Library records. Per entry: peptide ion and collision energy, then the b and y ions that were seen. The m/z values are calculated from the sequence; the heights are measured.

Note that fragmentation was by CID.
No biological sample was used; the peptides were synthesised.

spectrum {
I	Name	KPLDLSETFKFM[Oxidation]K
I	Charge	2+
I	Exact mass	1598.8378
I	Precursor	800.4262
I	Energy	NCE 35
mass/charge|abundance|ion
294.148|7|y2
339.239|7|b3
441.217|13|y3
454.266|17|b4
567.350|13|b5
569.312|7|y4
631.310|3|y10++
653.856|7|b11++
654.382|10|b6
687.852|10|y11++
716.380|7|y5
727.373|40|b12++
736.379|100|y12++
783.425|30|b7
817.428|10|y6
884.472|7|b8
946.470|7|y7
1031.541|17|b9
1033.502|20|y8
1146.586|23|y9
1159.636|20|b10
1261.613|17|y10
1306.704|7|b11
1374.697|7|y11
1471.750|7|y12
}

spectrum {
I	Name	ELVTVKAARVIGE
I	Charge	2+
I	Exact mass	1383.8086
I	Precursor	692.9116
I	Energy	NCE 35
mass/charge|abundance|ion
243.134|8|b2
318.166|2|y3
342.202|7|b3
358.208|1|y7++
406.747|2|b8++
417.234|2|y4
422.256|9|y8++
443.250|8|b4
471.790|5|y9++
484.798|11|b9++
522.314|20|y10++
534.332|10|b10++
542.318|8|b5
571.848|33|y11++
573.336|14|y5
590.874|22|b11++
619.385|24|b12++
628.390|18|y12++
644.373|33|y6
670.413|7|b6
715.410|79|y7
741.451|11|b7
812.488|5|b8
843.505|100|y8
942.573|24|y9
968.589|5|b9
1043.621|35|y10
1067.657|8|b10
1142.689|6|y11
1180.741|1|b11
1237.763|2|b12
}

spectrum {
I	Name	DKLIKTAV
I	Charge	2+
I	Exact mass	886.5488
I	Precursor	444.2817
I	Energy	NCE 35
mass/charge|abundance|ion
189.123|3|y2
209.637|2|y4++
244.129|31|b2
290.171|4|y3
350.224|5|b6++
357.213|32|b3
385.742|22|b7++
386.768|78|y7++
418.266|31|y4
470.297|28|b4
531.350|65|y5
598.392|12|b5
644.434|100|y6
699.440|3|b6
770.477|11|b7
}

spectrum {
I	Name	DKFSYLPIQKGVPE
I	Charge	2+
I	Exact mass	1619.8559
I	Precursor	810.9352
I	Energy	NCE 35
mass/charge|abundance|ion
245.113|19|y2
391.198|2|b3
478.230|1|b4
529.298|3|y5
572.324|1|y10++
639.348|3|b11++
641.293|6|b5
657.357|2|y6
688.882|21|b12++
689.374|14|y12++
737.409|10|b13++
753.422|6|y13++
754.377|35|b6
851.430|2|b7
867.493|40|y8
964.514|4|b8
980.578|12|y9
1092.572|4|b9
1143.641|4|y10
1220.667|3|b10
1230.673|5|y11
1277.689|2|b11
1376.757|100|b12
1377.741|60|y12
}

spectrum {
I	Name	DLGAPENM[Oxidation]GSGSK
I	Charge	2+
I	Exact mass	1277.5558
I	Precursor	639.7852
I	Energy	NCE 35
mass/charge|abundance|ion
229.118|9|b2
286.140|23|b3
357.177|30|b4
435.220|2|y5
461.700|36|y9++
497.219|4|y10++
525.730|22|y11++
582.255|3|y6
583.272|2|b6
696.298|4|y7
697.315|2|b7
825.341|2|y8
922.393|100|y9
993.431|2|y10
1050.452|5|y11
}

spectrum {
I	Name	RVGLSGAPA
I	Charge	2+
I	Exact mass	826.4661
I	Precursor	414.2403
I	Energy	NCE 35
mass/charge|abundance|ion
187.108|65|y2
313.198|2|b3
321.190|2|b7++
369.716|14|b8++
402.198|2|y5
426.282|3|b4
513.314|2|b5
570.336|1|b6
641.373|100|b7
}

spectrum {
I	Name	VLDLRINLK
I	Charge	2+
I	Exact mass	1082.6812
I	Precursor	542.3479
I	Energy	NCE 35
mass/charge|abundance|ion
213.160|9|b2
244.166|1|y4++
260.197|8|y2
328.187|13|b3
355.732|1|b6++
374.240|5|y3
378.758|100|y6++
412.753|7|b7++
436.272|27|y7++
441.271|2|b4
469.295|3|b8++
487.324|6|y4
492.814|29|y8++
597.372|8|b5
643.425|7|y5
710.456|6|b6
756.509|27|y6
824.499|23|b7
871.536|51|y7
937.583|39|b8
984.620|4|y8
}

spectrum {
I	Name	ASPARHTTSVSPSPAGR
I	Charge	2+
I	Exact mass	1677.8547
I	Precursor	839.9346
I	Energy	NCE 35
mass/charge|abundance|ion
327.166|2|b4
400.230|9|y4
455.230|4|b9++
483.267|29|b5
548.281|2|b11++
584.315|32|y6
596.807|2|b12++
598.805|9|y12++
620.326|16|b6
671.347|27|y7
676.855|11|y13++
688.849|4|b14++
712.374|5|y14++
721.374|14|b7
724.368|4|b15++
752.879|51|b16++
760.900|61|y15++
770.416|19|y8
804.416|21|y16++
822.422|100|b8
857.448|24|y9
909.454|2|b9
958.495|29|y10
1008.522|32|b10
1059.543|44|y11
1095.554|25|b11
1192.607|4|b12
1196.602|74|y12
1279.639|15|b13
1376.692|4|b14
1447.729|2|b15
1504.750|18|b16
}

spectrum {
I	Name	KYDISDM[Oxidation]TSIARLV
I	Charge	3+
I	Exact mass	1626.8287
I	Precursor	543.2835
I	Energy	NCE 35
mass/charge|abundance|ion
286.200|6|y5++
329.716|6|y6++
380.240|6|y7++
387.271|12|y3
435.189|9|b7++
453.758|3|y8++
458.309|100|y4
485.713|25|b8++
511.271|25|y9++
520.277|62|b4
529.229|41|b9++
554.787|3|y10++
571.393|66|y5
585.771|25|b10++
607.309|6|b5
621.290|12|b11++
658.425|16|y6
699.340|22|b12++
722.336|6|b6
750.374|6|y13++
755.882|50|b13++
759.472|6|y7
869.371|6|b7
970.419|6|b8
1057.451|6|b9
}